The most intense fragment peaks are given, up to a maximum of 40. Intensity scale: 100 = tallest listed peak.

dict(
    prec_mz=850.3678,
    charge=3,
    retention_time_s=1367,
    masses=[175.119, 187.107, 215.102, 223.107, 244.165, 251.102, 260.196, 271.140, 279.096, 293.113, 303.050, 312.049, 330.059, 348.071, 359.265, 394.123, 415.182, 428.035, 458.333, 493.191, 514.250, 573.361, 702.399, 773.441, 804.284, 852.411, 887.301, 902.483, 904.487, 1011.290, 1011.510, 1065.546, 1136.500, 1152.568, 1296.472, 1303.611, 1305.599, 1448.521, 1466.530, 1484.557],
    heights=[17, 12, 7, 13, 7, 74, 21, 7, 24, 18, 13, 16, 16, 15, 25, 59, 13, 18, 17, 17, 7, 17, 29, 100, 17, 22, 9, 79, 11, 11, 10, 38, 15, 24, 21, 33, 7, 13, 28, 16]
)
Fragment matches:
y2 +IK: 260.196
y3 +V: 359.265
y4 +V: 458.333
y5 +D: 573.361
y6 +E: 702.399
y7 +A: 773.441
y8 +E: 902.483
y9 +Y: 1065.546
y10 +S: 1152.568
b2 +DY: 279.096
b3 +D: 394.123
b4 +V: 493.191
b11: 1296.472
b13 +TS: 1484.557
b13-H2O: 1466.530
a2: 251.102
int(DV-CO): 187.107
int(DV): 215.102
int(YE): 293.113
int(AEDV): 415.182
Match: DYDVAYHDDSDTSYEAEDVVIK
Estimated probability: 0.99
Mods: none | Intensity explained: 70% | Backbone bonds with an ion: 13 of 21 | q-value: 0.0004 | Organism: Caulobacter vibrioides

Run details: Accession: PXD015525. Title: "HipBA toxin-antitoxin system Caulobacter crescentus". This sample is of Caulobacter vibrioides NA1000 origin. Conditions of this sample: strain: NA1000; material: cells; genotype: wild type; time: exponential phase; medium: PYE; extract: SCX fraction, IMAC phosphopeptide enrichment. Digested with trypsin. The spectra come from Q Exactive, and fragmentation was by HCD.